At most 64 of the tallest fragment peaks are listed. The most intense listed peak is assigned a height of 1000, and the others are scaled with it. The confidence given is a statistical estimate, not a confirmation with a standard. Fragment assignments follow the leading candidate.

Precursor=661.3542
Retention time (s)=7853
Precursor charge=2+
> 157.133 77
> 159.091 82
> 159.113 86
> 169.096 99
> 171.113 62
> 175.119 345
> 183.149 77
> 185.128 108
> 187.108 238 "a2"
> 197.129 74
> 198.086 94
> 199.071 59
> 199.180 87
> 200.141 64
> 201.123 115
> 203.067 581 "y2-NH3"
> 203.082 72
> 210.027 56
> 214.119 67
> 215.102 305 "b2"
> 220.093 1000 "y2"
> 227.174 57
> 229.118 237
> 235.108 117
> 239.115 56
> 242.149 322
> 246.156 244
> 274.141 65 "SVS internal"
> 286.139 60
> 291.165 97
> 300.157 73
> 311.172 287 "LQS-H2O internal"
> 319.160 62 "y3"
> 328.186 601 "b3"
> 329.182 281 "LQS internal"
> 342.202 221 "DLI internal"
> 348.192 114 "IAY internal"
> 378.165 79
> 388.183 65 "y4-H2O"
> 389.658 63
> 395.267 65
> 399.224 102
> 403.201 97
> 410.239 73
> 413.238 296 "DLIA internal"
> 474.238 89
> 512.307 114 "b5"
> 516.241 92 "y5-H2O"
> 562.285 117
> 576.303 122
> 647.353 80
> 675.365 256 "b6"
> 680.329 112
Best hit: VDLIAYLQSVSN
Certainty: 99%
Elemental formula: C59H96N14O20; Precursor error: +1.0 ppm; Explained intensity: 54%; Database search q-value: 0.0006; Taxon: Ruegeria pomeroyi; Observed mass: 1320.694 Da; Residues the ladder does not order: V1-D2, I4-A5, L7-S9, S11-N12

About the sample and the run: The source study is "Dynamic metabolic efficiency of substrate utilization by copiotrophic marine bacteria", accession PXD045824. The study covers Alteromonas macleodii and Ruegeria pomeroyi DSS-3. Conditions of this sample: strain: DSS-3; material: cells; medium: acetate. Digestion of the proteins employed trypsin. Spectrometer: Orbitrap Fusion.